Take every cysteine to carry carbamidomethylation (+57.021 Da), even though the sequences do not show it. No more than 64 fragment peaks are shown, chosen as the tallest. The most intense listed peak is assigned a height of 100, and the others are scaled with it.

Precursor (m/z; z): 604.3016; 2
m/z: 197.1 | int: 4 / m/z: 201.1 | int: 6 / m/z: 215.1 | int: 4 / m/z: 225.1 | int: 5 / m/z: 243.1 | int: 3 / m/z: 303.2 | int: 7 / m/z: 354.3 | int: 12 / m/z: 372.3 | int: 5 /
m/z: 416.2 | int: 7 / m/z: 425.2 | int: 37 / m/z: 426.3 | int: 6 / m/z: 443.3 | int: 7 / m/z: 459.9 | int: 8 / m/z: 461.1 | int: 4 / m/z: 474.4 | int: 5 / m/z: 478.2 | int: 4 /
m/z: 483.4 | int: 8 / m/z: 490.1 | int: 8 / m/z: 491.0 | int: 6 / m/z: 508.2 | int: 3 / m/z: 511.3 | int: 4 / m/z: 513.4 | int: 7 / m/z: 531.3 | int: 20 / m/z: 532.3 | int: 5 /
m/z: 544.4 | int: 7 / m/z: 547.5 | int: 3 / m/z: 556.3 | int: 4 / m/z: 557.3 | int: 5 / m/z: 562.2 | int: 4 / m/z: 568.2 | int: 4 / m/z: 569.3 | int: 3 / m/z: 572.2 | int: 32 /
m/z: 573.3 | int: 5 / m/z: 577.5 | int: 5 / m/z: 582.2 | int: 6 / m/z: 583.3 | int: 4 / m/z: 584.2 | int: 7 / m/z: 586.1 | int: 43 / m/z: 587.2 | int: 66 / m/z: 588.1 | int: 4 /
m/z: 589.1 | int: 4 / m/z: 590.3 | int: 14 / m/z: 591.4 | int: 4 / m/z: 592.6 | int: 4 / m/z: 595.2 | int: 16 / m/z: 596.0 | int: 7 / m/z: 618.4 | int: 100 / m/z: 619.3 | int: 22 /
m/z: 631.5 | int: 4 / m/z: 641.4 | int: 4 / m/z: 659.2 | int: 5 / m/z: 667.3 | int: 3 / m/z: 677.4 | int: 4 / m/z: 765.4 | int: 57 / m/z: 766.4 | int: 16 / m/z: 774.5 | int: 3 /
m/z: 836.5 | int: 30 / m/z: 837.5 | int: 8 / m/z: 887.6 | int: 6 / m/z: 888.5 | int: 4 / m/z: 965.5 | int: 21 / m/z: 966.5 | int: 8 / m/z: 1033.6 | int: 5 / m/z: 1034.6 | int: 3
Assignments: 215.1 a2 | 225.1 b2-18 | 243.1 b2 | 303.2 y2 | 354.3 b3-18 | 372.3 b3 | 425.2 b4-18 | 426.3 b4-18 isotope | 443.3 b4 | 483.4 y8^2+ | 513.4 y4-18 | 531.3 y4 | 532.3 y4 isotope | 572.2 b5-18 | 573.3 b5-18 isotope | 590.3 b5 | 591.4 b5 isotope | 595.2 precursor-18^2+ | 618.4 y5 | 619.3 y5 isotope | 659.2 b6-18 | 677.4 b6 | 765.4 y6 | 766.4 y6 isotope | 836.5 y7 | 837.5 y7 isotope | 965.5 y8 | 966.5 y8 isotope | 1033.6 b9 | 1034.6 b9 isotope
Best candidate: ELEAFSDLQR (prob. 0.99)
PTMs: none
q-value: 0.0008
Organism: Mus musculus
Measured neutral mass: 1206.589 Da
Order taken from the database: E1-L2, D7-L8

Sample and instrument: The biological source of the sample is Mus musculus. Recorded for this sample: strain: Neuro2a; material: cells; treatment: biotin; extract: streptavidin pull-down, SDS-PAGE gel slice, in-gel trypsin digest; method: nanoLC C18, LTQ-Orbitrap Velos Pro, data-dependent CID. The digestion used trypsin. Fragment m/z values are accurate only to about 0.5.